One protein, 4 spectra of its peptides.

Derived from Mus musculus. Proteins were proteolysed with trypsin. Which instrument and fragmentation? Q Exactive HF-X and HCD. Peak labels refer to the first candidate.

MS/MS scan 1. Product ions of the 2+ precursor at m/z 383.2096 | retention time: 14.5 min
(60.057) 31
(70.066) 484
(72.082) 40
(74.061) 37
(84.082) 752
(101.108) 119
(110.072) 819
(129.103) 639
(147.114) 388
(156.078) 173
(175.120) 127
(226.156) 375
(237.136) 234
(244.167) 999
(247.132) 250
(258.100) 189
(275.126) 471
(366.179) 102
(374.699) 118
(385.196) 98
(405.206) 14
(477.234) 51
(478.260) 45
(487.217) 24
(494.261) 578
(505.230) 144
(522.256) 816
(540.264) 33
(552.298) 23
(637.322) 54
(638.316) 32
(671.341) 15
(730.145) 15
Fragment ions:
m/z 147.114: y1
m/z 244.167: y2
m/z 552.298: y5
m/z 385.196: b4
m/z 522.256: b5
m/z 129.103: y1-H2O
m/z 226.156: y2-H2O
m/z 505.230: b5-NH3
m/z 494.261: a5
m/z 374.699: precursor-NH3++
m/z 70.066: immonium P
m/z 84.082: immonium K-NH3
m/z 101.108: immonium K
m/z 110.072: immonium H
Best match: GRGNHPK [95%]

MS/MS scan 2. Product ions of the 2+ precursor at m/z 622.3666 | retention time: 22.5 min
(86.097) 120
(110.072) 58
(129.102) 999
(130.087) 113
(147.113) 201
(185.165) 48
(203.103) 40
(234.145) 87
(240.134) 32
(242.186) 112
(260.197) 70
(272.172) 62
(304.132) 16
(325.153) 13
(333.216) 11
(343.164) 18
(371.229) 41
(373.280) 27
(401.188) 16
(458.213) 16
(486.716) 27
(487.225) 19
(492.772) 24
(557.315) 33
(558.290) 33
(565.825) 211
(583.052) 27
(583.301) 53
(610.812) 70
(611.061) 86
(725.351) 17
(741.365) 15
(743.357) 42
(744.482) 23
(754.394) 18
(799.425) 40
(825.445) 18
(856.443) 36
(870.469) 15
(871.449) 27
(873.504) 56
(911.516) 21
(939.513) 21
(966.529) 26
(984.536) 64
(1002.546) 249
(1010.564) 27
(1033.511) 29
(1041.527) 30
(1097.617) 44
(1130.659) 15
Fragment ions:
m/z 147.113: y1
m/z 260.197: y2
m/z 373.280: y3
m/z 873.504: y7
m/z 1002.546: y8
m/z 565.825: y9++
m/z 242.186: b2
m/z 371.229: b3
m/z 743.357: b6
m/z 871.449: b7
m/z 984.536: b8
m/z 492.772: b8++
m/z 1097.617: b9
m/z 129.102: y1-H2O
m/z 130.087: y1-NH3
m/z 557.315: y9-NH3++
m/z 725.351: b6-H2O
m/z 966.529: b8-H2O
m/z 86.097: immonium L/I
Best match: IKEENEKLLK [99%]

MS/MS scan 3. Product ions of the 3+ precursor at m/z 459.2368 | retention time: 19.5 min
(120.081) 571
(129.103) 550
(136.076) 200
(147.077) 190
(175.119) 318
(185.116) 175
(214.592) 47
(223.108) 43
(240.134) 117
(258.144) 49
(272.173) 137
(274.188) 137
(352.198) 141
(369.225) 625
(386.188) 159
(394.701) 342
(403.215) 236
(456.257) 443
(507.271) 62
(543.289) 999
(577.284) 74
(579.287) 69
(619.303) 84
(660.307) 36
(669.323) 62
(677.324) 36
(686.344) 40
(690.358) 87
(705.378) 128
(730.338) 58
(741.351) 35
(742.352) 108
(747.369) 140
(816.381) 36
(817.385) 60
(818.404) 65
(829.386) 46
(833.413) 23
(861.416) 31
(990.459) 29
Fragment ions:
m/z 175.119: y1
m/z 272.173: y2
m/z 369.225: y3
m/z 185.116: y3++
m/z 456.257: y4
m/z 543.289: y5
m/z 690.358: y6
m/z 747.369: y7
m/z 861.416: y8
m/z 990.459: y9
m/z 258.144: b2
m/z 686.344: b6
m/z 833.413: b7
m/z 352.198: y3-NH3
m/z 240.134: b2-H2O
m/z 669.323: b6-NH3
m/z 816.381: b7-NH3
m/z 120.081: immonium F
Best match: KEKENGFSSPPR [99%]

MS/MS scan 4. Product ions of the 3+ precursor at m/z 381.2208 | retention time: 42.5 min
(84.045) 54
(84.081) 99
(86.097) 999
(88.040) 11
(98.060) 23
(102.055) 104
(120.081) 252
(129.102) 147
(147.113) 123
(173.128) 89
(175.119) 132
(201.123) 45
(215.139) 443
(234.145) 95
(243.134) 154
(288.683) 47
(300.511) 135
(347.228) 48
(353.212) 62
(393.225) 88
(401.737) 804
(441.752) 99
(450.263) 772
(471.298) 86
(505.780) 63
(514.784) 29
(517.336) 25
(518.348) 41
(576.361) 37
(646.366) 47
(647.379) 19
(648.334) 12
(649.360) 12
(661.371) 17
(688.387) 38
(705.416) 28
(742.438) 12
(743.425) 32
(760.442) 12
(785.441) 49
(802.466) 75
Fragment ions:
m/z 175.119: y1
m/z 705.416: y6
m/z 353.212: y6++
m/z 802.466: y7
m/z 401.737: y7++
m/z 450.263: y8++
m/z 300.511: y8+++
m/z 514.784: y9++
m/z 243.134: b2
m/z 688.387: y6-NH3
m/z 785.441: y7-NH3
m/z 393.225: y7-NH3++
m/z 441.752: y8-NH3++
m/z 505.780: y9-H2O++
m/z 215.139: a2
m/z 84.045: immonium E-H2O
m/z 86.097: immonium L/I
m/z 102.055: immonium E
m/z 120.081: immonium F
Best match: IEPPGLFRGR [99%]

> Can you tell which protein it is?
DNA topoisomerase 1 (Top1, Q04750).

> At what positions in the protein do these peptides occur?
KEKENGFSSPPR (106-117), IKEENEKLLK (329-338), IEPPGLFRGR (357-366), GRGNHPK (365-371).

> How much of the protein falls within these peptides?
Sequence coverage: 37/767 residues, 5%.